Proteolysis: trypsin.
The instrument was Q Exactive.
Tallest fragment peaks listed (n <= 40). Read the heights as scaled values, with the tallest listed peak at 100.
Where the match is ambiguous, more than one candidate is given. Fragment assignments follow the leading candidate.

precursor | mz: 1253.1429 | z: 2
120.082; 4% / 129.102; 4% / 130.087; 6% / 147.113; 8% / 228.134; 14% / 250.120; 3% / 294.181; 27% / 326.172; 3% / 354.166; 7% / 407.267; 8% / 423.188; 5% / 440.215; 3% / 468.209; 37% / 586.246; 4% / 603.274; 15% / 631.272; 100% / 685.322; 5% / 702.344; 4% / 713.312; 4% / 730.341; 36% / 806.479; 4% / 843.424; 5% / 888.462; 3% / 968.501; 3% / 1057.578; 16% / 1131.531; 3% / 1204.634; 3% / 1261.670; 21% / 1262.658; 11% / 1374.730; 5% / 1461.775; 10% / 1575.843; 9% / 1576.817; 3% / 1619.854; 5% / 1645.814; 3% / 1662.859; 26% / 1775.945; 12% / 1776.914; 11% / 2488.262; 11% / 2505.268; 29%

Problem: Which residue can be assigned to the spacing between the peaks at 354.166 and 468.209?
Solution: Gap 114.043: asparagine (N), residue mass 114.043.

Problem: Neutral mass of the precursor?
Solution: Multiplying (m/z − 1.00728) by 2 gives a neutral mass of 2504.271 Da.

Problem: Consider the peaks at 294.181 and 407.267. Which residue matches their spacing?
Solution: Gap: 113.086 | Match: leucine or isoleucine (L/I) | Residue mass: 113.084

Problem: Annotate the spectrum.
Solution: 147.113 = y1 | 294.181 = y2 | 407.267 = y3 | 806.479 = y7 | 1057.578 = y10 | 1261.670 = y12 | 1461.775 = y14 | 1662.859 = y16 | 1775.945 = y17 | 354.166 = b3 | 468.209 = b4 | 631.272 = b5 | 730.341 = b6 | 843.424 = b7 | 1131.531 = b10 | 129.102 = y1-H2O | 130.087 = y1-NH3 | 713.312 = b6-NH3 | 326.172 = a3 | 440.215 = a4 | 603.274 = a5 | 702.344 = a6 | 2505.268 = prec | 228.134 = internal LN | 120.082 = imm(F)

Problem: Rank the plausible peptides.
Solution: (-17.03)-QELNYVLSNSLGFGGHNATLIFK
Assignment confidence: confident, 99%
Runners-up: n/a

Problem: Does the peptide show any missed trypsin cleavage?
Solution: It has none.

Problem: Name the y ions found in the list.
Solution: y1, y2, y3, y7, y10, y12, y14, y16 and y17.

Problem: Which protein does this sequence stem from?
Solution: 3-oxoacyl-[acyl-carrier-protein] synthase 2 (fabF, O34340), residues 387 to 409.

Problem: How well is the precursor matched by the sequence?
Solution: Expected m/z 1253.1423; deviation +0.5 ppm.